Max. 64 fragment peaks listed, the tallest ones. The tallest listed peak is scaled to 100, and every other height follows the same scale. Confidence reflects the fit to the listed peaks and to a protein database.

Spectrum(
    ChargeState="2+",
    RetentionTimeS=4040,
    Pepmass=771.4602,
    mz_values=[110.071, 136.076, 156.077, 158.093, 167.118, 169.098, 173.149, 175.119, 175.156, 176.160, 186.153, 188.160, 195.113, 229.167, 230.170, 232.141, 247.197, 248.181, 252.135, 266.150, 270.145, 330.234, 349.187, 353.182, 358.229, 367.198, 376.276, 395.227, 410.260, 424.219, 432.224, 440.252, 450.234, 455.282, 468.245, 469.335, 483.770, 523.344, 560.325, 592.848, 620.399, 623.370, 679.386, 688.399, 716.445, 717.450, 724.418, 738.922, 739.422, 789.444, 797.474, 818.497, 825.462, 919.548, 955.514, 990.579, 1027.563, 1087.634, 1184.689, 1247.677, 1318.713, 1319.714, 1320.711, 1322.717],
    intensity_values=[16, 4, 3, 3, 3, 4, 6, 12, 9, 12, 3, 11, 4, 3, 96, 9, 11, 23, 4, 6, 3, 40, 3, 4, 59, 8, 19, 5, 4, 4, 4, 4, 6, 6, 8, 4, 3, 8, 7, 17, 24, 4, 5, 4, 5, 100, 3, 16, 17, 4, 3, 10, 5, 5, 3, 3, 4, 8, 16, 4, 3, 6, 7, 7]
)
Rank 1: [TMT6plex]-QPPATTPPFK[TMT6plex] [99%]
Modified residues: a TMT 6/10/11-plex tag on the N-terminus and a TMT 6/10/11-plex tag on K10
Chemical formula: C67[13C]8H118N14[15N]2O18
Theoretical neutral mass: 1540.9019 Da
Backbone bonds with an ion: 9 of 9
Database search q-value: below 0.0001
Order not fixed by the main ion series: none
Fragment matches:
| m/z | ion |
|---|---|
| 167.118 | int PP-CO |
| 169.098 | int PA |
| 195.113 | int PP |
| 230.170 | tag ion |
| 252.135 | int PAT-H2O |
| 266.150 | int PPA |
| 270.145 | int PAT |
| 330.234 | a1+ |
| 358.229 | b1+ |
| 367.198 | int PPAT |
| 376.276 | y1+ |
| 455.282 | b2+ |
| 468.245 | int PPATT |
| 523.344 | y2+ |
| 592.848 | y9++ |
| 620.399 | y3+ |
| 623.370 | b4+ |
| 717.450 | y4+ |
| 724.418 | b5+ |
| 797.474 | a6+ |
| 818.497 | y5+ |
| 825.462 | b6+ |
| 919.548 | y6+ |
| 990.579 | y7+ |
| 1087.634 | y8+ |
| 1184.689 | y9+ |

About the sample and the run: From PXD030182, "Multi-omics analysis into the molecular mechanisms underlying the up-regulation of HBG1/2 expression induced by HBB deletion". This one is from Homo sapiens. Sample conditions: strain: HUDEP2; material: cells; mixed conditions: wild type and HBB knockout. The protease here was trypsin. Tandem mass spectra were obtained on LTQ Orbitrap by means of HCD fragmentation.